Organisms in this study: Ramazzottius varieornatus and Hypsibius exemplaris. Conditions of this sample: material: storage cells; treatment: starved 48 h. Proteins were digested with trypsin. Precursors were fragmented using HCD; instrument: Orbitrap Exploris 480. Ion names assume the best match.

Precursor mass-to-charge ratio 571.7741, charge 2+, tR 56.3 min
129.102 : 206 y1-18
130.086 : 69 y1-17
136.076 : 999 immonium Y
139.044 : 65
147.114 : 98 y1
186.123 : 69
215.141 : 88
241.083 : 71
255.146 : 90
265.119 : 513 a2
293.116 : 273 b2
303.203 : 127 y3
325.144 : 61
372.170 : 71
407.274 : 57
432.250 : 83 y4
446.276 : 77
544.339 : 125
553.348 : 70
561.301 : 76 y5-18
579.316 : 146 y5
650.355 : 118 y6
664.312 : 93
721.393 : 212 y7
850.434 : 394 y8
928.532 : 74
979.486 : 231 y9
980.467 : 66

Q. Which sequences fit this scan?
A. YEEAAFEGVK (99%)

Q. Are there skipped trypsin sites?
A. No missed sites.

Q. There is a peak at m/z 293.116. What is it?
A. The peak at m/z 293.116 belongs to b2, i.e. the first 2 residues (YE), charge 1+.

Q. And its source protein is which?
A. Aminopeptidase W07G4.4 (BV898_00331, A0A1W0XFR4, Hypsibius exemplaris), residues 145 to 154.

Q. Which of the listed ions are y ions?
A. y1, y3, y4, y5, y6, y7, y8 and y9.